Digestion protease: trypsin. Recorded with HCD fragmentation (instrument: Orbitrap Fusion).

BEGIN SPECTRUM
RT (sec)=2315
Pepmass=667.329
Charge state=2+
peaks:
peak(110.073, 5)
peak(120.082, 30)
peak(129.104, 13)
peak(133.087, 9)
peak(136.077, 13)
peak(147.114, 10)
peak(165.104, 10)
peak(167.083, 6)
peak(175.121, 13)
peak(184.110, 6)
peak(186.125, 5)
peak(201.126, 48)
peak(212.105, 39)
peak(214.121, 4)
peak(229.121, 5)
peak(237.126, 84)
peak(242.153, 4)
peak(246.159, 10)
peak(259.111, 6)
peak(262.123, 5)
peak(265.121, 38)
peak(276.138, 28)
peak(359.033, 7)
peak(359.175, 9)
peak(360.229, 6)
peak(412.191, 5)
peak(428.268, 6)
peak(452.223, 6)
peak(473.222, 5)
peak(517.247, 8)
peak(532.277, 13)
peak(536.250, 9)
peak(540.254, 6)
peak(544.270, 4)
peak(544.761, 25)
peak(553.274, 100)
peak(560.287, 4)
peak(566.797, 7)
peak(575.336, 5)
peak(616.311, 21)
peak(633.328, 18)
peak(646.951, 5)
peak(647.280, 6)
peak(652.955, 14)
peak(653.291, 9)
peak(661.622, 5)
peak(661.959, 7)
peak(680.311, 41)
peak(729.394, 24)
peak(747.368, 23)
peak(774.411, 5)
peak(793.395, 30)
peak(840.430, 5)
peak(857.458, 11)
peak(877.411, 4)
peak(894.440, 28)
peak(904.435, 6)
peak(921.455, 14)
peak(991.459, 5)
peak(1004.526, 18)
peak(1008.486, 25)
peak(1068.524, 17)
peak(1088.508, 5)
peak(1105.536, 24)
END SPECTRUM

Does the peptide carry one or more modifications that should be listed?
The answer is no.

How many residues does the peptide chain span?
Residues: 12.

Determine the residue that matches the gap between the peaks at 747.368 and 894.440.
Between the peaks lies a gap of 147.072, matching phenylalanine (F), for which the residue mass is 147.068.

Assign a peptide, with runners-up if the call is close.
DLPNFNTGDNVK, 99%

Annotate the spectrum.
{"120.082": "Imm-F", "129.104": "y1-18", "147.114": "y1", "201.126": "a2", "229.121": "b2", "359.175": "internal-PNF", "360.229": "y3", "473.222": "internal-PNFN", "532.277": "y5", "544.270": "y10-18(2+)", "544.761": "y10-17(2+)", "553.274": "y10(2+)", "633.328": "y6", "747.368": "y7", "877.411": "y8-17", "894.440": "y8", "991.459": "y9-17", "1008.486": "y9", "1088.508": "y10-17", "1105.536": "y10"}